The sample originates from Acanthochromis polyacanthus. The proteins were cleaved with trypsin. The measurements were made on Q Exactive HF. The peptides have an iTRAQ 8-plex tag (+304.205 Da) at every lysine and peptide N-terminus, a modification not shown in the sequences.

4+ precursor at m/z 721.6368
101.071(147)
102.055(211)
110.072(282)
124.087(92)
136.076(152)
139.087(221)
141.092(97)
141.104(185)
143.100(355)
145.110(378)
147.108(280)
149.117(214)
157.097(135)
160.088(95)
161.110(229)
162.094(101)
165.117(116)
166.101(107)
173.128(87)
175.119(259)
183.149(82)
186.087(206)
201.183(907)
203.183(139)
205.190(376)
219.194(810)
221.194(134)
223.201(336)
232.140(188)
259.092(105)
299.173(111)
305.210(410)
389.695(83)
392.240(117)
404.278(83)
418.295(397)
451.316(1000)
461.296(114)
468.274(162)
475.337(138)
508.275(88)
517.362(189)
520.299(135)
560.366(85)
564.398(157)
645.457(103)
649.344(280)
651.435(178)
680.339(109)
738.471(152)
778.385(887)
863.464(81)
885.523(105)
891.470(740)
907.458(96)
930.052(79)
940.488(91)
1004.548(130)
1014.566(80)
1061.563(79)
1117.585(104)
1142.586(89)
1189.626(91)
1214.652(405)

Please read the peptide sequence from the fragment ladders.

Given a precursor m/z of 721.6368 and a charge of 4+, the neutral mass equals 2882.518 Da.

The y ions, taken from the C-terminus, build up from water plus a proton (19.018):
y1 451.316: +432.298 = K(+304.21)
y2 564.398: +113.082 = L/I
y3 651.435: +87.037 = S
y4 738.471: +87.036 = S
y5 885.523: +147.052 = F
y6 1014.566: +129.043 = E
Last y -> MH+ (whole peptide): 1868.96 = a gap, not read here

Take a proton (1.007) as the start and read the b series from the N-terminus:
b1 392.240: +391.233 = S with the terminal +304.21
b2 520.299: +128.059 = Q
b3 649.344: +129.045 = E
b4 778.385: +129.041 = E
b5 891.470: +113.085 = L/I
b6 1004.548: +113.078 = L/I
b7 1061.563: +57.015 = G
b8 1189.626: +128.063 = Q

From b 1189.626, y 1014.566 and the neutral mass: 680.34 = a gap, not read here

Putting the steps together: SQEELLGQ<680.34>EFSSLK. This is not a full sequence. Mass does not tell L from I, so L stands for either.

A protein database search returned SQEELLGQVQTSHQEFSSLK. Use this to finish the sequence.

Gap 680.34 -> VQTSHQ (680.324)
Calculated mass 2882.524 Da; observed 2882.518 Da.

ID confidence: firm, 99%
Fragment assignments: 101.07 -> imm. Q; 102.06 -> imm. E; 110.07 -> imm. H; 305.21 -> whole tag; 392.24 -> b1; 451.32 -> y1; 520.30 -> b2; 564.40 -> y2; 649.34 -> b3; 651.44 -> y3; 738.47 -> y4; 778.39 -> b4; 885.52 -> y5; 891.47 -> b5; 940.49 -> y14^2; 1004.55 -> b6; 1014.57 -> y6; 1061.56 -> b7; 1189.63 -> b8